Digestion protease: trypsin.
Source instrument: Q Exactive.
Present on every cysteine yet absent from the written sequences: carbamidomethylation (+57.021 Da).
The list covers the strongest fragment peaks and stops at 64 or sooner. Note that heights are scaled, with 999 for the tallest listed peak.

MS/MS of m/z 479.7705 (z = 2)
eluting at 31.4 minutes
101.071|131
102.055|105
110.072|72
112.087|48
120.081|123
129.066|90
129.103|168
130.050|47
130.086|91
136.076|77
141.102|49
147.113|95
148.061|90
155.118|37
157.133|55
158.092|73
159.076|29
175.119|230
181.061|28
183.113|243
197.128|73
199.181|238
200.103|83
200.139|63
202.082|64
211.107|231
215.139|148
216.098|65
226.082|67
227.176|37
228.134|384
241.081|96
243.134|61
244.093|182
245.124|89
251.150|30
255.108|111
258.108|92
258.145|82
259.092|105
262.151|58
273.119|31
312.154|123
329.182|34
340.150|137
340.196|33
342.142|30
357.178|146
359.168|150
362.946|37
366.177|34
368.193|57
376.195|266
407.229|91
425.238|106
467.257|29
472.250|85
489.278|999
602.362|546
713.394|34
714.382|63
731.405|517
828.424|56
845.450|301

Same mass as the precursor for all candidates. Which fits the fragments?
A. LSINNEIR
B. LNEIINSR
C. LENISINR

The answer is B.

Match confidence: confident, 99%
Assigned peaks:
y1+	175.119
y2+	262.151
y3+	376.195
y4+	489.278
y5+	602.362
y6+	731.405
y7+	845.450
b2+	228.134
b3+	357.178
y1-NH3+	158.092
y2-NH3+	245.124
y3-NH3+	359.168
y4-NH3+	472.250
y6-H2O+	713.394
y6-NH3+	714.382
y7-NH3+	828.424
b2-NH3+	211.107
b3-NH3+	340.150
a2+	200.139
a3+	329.182
int II-CO	199.181
int NS	202.082
int EI-CO	215.139
int NE-CO	216.098
int NE-H2O	226.082
int II	227.176
int EI	243.134
int NE	244.093
imm E	102.055
imm R-NH3	112.087